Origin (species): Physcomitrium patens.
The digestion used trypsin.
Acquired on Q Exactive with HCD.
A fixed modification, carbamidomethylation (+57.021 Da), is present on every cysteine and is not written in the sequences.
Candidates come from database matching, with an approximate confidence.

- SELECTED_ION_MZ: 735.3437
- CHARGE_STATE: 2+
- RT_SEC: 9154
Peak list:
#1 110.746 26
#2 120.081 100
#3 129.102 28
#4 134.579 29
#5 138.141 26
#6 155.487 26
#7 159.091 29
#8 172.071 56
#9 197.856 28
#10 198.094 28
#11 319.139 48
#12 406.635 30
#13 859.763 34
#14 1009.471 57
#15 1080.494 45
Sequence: GNFAAEMVDLGMSK - very likely, 90%
Modified residues: none | Molecular formula: C62H100N16O21S2 | Calculated monoisotopic mass: 1468.6690 Da | Intensity explained: 57% | Cleavages seen: 4 of 13 | Order taken from the database: G1-N2, E6-K14
Fragment assignments: 120.081 F immonium; 1009.471 y9; 172.071 b2; 319.139 b3; 1080.494 y10; 129.102 y1-18